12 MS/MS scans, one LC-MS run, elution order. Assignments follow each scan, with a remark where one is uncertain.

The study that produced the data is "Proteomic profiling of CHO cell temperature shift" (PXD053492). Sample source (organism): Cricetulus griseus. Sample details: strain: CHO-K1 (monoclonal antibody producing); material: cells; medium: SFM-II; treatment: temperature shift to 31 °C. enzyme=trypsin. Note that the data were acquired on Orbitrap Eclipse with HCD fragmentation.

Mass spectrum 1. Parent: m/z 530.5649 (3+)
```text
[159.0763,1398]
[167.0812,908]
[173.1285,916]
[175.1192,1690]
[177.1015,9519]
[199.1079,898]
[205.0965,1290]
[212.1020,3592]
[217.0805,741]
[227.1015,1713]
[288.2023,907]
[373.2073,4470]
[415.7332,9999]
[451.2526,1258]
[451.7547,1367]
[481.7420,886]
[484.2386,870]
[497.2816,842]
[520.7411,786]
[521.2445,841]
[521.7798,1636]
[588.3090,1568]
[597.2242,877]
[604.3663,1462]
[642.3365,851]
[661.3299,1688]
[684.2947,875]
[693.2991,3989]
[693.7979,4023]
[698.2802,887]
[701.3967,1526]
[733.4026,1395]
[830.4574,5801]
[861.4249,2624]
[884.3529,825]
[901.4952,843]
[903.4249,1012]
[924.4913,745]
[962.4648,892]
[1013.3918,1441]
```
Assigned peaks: a(2)+ 177.1015, y(3)+ 373.2073, y(11)++ M+1 693.7979, y(11)++ 693.2991, b(2)+ 205.0965, y(7)+ 903.4249, y(11)-H2O++ 684.2947, y(4)-H2O+ 484.2386, y(8)++ M+1 521.2445, b(8)-H2O+ 884.3529, y(8)++ 520.7411
Possible sequences:
1. GFSEEHNTWEPEK: very likely

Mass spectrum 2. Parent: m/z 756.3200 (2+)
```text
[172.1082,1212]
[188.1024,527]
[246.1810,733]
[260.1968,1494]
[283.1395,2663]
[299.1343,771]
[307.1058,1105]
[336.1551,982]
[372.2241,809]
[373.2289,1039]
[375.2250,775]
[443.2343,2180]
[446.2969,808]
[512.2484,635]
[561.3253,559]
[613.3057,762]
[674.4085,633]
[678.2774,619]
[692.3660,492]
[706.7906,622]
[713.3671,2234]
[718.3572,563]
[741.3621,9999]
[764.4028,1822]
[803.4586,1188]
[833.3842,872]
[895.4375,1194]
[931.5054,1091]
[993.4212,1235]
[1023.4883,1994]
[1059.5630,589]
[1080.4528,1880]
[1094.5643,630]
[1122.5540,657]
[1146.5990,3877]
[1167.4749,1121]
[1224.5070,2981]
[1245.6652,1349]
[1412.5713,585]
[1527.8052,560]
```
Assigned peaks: y(11)+ 1224.5070, y(9)+ 1080.4528, y(2)+ 260.1968, y(8)+ 993.4212, y(10)+ 1167.4749, y(7)+ 833.3842, y(3)+ 375.2250, y(13)++ 706.7906, y(12)++ 678.2774, y(13)+ 1412.5713, y(6)+ 718.3572
Possible sequences:
1. VGMGSSC(+57.02)DDEVDIK: near certain

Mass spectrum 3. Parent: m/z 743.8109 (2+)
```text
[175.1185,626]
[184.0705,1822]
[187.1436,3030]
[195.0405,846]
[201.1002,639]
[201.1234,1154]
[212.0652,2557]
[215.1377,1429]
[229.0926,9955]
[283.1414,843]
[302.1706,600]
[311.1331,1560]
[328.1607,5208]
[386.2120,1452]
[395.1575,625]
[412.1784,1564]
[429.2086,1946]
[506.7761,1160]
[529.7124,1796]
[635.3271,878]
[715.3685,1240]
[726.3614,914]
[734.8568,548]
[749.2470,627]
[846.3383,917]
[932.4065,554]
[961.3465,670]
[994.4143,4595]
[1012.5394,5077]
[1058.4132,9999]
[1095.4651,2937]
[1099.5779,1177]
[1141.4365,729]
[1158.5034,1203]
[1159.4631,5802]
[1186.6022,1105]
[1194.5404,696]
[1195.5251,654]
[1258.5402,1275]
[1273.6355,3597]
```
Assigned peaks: y(8)+ 1058.4132, b(2)+ 229.0926, y(9)+ 1159.4631, b(3)+ 328.1607, y(8)-CH4SO+ 994.4143, y(9)-CH4SO+ 1095.4651, b(2)-NH3+ 212.0652, b(4)+ 429.2086, y(8)++ 529.7124, b(4)-NH3+ 412.1784, b(3)-NH3+ 311.1331, y(10)+ 1258.5402, internal-VT 201.1234, y(6)+ 846.3383, y(10)-CH4SO+ 1194.5404, a(2)+ 201.1002, internal-PDMEEM(+15.99) 749.2470
Possible sequences:
1. NNVTPDMEEM(+15.99)YK: likely
2. NNVTPDM(+15.99)EEMYK: long shot
The fragments leave the site open.
Probable co-eluting peptide: TISSSPSIESLPGGR [z=2] - y(1)+ 175.1185, b(2)+ 215.1377, b(3)+ 302.1706, y(4)+ 386.2120, y(7)+ 715.3685, y(10)+ 1012.5394, y(11)+ 1099.5779, y(12)+ 1186.6022, y(13)+ 1273.6355

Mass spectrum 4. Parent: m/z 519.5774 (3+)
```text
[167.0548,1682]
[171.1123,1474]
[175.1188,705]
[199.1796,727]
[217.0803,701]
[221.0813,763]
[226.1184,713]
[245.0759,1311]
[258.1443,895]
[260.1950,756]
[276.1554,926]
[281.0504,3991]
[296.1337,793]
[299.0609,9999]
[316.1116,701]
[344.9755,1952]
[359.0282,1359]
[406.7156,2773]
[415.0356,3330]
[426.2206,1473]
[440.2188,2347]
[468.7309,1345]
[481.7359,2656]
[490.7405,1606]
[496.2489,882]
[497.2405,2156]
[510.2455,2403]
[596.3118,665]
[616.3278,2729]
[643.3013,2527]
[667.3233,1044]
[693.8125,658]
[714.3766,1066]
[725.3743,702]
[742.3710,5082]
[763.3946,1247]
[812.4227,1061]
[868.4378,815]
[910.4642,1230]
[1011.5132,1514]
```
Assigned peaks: y(5)+ 616.3278, y(8)+ 1011.5132, b(2)+ 171.1123, y(6)+ 763.3946, y(7)+ 910.4642, y(2)+ 276.1554, a(3)+ 258.1443, y(11)++ 693.8125
Possible sequences:
1. VADEMTFFPKDEK: near certain

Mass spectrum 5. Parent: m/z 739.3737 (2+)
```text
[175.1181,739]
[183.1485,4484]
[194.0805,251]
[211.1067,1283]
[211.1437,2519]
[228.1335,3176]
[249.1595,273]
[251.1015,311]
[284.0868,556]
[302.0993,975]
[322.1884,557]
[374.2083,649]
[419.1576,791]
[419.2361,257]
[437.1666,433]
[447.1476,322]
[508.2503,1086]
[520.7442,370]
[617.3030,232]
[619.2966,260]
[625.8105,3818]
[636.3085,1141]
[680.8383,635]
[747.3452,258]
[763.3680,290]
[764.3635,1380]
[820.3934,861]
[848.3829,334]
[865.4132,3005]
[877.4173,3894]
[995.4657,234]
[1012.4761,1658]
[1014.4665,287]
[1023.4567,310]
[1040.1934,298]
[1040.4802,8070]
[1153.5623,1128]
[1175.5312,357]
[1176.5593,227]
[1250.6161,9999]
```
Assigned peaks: y(11)+ 1250.6161, y(9)+ 1040.4802, internal-PI-CO 183.1485, y(8)+ 877.4173, y(11)++ 625.8105, b(2)+ 228.1335, internal-PI 211.1437, b(2)-NH3+ 211.1067, y(10)+ 1153.5623, y(7)+ 820.3934, y(1)+ 175.1181, internal-PIY 374.2083, y(12)-H2O++ 680.8383, y(9)++ 520.7442, y(9)-NH3+ 1023.4567, y(6)+ 763.3680, y(11)-NH3++ 617.3030
Possible sequences:
1. VQPIYGGTNEIMR: near certain
Probable co-eluting peptide: EGDYFTQQGEFR [z=2] - b(3)+ 302.0993, y(2)+ 322.1884, y(4)+ 508.2503, y(5)+ 636.3085, y(6)+ 764.3635, y(7)+ 865.4132, y(8)+ 1012.4761

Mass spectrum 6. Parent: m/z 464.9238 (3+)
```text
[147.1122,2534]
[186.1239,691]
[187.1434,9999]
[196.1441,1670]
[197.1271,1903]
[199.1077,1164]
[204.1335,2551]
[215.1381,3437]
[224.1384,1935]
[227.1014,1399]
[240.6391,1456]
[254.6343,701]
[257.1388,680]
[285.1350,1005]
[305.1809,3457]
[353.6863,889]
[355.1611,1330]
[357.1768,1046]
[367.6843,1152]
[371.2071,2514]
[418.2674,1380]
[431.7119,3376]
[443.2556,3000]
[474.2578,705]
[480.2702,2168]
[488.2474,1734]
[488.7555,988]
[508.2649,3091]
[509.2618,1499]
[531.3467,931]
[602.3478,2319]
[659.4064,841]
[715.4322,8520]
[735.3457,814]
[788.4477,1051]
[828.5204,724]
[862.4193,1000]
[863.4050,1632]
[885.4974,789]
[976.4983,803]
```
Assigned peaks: y(3)+ 305.1809, y(2)+ 204.1335, y(1)+ 147.1122, y(6)-H2O+ 602.3478, y(4)+ 418.2674, y(2)-H2O+ 186.1239
Possible sequences:
1. KQC(+57.02)TRVTTLTGK: likely

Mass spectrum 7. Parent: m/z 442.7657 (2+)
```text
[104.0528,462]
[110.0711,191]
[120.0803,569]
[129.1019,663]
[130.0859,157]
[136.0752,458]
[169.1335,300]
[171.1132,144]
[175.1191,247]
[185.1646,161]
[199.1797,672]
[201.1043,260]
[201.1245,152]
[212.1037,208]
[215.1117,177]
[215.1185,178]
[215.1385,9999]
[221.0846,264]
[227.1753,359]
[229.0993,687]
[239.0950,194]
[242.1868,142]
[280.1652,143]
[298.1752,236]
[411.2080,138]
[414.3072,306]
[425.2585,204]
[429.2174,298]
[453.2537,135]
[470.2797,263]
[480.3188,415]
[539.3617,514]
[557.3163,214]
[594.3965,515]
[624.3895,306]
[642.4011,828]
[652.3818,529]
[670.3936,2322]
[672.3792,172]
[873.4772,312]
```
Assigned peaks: y(2)+ 215.1385, b(6)+ 670.3936, a(6)+ 642.4011, internal-PM 229.0993, b(6)-H2O+ 652.3818, b(5)+ 539.3617, imm(M) 104.0528, internal-SLPM 429.2174, internal-PM-CO 201.1043, internal-SLP 298.1752, internal-LS 201.1245, internal-SLP-H2O 280.1652, b(2)+ 242.1868
Possible sequences:
1. KLSLPMPV: very likely

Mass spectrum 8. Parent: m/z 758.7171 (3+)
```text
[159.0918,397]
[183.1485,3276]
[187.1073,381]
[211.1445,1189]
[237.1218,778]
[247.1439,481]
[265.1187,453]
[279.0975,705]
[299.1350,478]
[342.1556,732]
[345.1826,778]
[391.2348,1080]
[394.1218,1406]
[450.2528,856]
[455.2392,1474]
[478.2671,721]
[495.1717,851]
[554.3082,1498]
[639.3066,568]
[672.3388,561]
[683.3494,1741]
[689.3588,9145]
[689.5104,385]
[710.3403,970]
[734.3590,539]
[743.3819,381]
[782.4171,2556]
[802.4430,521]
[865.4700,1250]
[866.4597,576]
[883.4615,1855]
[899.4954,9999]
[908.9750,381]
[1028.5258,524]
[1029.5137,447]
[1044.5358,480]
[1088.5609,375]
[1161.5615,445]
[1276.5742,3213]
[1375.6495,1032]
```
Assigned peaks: y(8)+ 899.4954, y(6)+ 689.3588, internal-PI-CO 183.1485, b(11)+ 1276.5742, b(7)+ 782.4171, b(8)+ 883.4615, b(6)+ 683.3494, b(5)+ 554.3082, b(4)+ 455.2392, internal-YDD 394.1218, internal-PI 211.1445, y(3)+ 391.2348, b(12)+ 1375.6495, y(8)++ 450.2528, internal-TYDD 495.1717, internal-TY-CO 237.1218, y(6)++ 345.1826, b(3)+ 342.1556, y(4)+ 478.2671, internal-YD 279.0975, y(6)-NH3+ 672.3388, b(9)-H2O+ 1028.5258, y(7)+ 802.4430, internal-PNS 299.1350, internal-TY 265.1187, b(10)+ 1161.5615
Possible sequences:
1. GFHLVEVTYDDVPIPNSPFK: near certain

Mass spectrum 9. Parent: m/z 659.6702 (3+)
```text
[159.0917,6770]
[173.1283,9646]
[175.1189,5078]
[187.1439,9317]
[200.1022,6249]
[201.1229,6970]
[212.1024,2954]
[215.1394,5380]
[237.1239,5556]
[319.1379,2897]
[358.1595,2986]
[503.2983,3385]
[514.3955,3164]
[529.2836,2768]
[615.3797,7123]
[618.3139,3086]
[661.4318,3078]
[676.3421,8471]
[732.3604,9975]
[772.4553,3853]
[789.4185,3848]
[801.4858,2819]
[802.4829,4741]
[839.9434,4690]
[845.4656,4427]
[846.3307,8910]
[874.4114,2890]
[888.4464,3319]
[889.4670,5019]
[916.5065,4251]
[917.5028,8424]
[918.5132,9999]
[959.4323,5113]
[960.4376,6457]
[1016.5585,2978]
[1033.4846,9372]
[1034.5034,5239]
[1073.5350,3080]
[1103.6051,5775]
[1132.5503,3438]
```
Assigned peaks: y(6)+ 732.3604, b(9)+ 1033.4846, b(6)+ 676.3421, y(1)+ 175.1189, b(7)+ 789.4185, b(10)+ 1132.5503, y(5)+ 618.3139, internal-LED 358.1595
Possible sequences:
1. RGDVTFLEDVLNEVQSR: very likely

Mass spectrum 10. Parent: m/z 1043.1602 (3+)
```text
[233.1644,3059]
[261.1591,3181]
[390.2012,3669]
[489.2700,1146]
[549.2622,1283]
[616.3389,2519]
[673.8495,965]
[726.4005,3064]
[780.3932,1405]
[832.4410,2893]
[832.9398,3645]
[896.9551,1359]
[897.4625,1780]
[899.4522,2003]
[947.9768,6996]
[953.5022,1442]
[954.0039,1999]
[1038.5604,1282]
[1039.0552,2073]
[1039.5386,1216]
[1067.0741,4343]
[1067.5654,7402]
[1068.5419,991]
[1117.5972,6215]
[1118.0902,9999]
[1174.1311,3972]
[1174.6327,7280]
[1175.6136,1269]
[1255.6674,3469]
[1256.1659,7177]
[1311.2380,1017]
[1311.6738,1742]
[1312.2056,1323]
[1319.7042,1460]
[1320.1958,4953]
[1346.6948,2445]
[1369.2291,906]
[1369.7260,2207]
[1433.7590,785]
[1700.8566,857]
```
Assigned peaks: y(17)++ 947.9768, y(12)+ 1346.6948, y(16)++ 899.4522, y(6)+ 780.3932, y(12)++ 673.8495, y(15)+ 1700.8566
Possible sequences:
1. AAASAEAGSTASSGNPPPQEPGLGELLEEFSR: toss-up

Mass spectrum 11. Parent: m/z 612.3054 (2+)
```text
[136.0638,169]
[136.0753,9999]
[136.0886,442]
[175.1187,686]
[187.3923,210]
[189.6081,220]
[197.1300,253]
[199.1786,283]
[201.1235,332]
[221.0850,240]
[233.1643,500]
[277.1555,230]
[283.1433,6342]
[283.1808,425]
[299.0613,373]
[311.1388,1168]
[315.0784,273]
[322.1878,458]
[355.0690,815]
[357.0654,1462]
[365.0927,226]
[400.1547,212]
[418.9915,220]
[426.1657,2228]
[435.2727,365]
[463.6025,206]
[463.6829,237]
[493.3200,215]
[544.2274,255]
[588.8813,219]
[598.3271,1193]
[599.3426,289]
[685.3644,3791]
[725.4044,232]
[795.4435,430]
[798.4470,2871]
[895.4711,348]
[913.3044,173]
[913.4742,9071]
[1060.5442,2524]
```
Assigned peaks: imm(Y) 136.0753, y(7)+ 913.4742, a(2)+ 283.1433, y(5)+ 685.3644, y(6)+ 798.4470, y(8)+ 1060.5442, b(3)+ 426.1657, y(4)+ 598.3271, b(2)+ 311.1388, y(1)+ 175.1187, y(2)+ 322.1878, y(3)+ 435.2727, y(7)-H2O+ 895.4711, internal-LS 201.1235, internal-YL 277.1555
Possible sequences:
1. YFDLSYLFR: near certain

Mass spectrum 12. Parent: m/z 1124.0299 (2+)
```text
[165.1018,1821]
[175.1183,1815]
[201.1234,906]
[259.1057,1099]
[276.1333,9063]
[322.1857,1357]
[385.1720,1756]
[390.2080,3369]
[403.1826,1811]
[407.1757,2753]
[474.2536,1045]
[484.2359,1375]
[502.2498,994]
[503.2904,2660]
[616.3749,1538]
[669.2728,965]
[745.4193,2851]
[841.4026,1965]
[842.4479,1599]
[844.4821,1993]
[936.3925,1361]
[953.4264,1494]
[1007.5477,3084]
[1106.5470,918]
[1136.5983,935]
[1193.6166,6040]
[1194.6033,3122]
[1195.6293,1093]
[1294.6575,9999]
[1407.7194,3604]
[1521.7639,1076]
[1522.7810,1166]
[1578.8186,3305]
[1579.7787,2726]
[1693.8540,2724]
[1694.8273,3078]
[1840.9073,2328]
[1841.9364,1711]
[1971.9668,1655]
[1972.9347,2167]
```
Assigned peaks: y(11)+ 1294.6575, b(2)+ 276.1333, y(10)+ 1193.6166, y(3)+ 390.2080, y(14)+ 1578.8186, y(8)+ 1007.5477, y(6)+ 745.4193, b(3)+ 407.1757, y(15)+ 1693.8540, y(4)+ 503.2904, y(16)+ 1840.9073, y(7)+ 844.4821, y(1)+ 175.1183, y(17)+ 1971.9668, y(5)+ 616.3749, b(8)+ 953.4264, b(8)-NH3+ 936.3925, b(2)-NH3+ 259.1057, y(13)+ 1521.7639, b(5)+ 669.2728, y(9)+ 1136.5983
Possible sequences:
1. FQMFDGNITGEYVELLTNR: very likely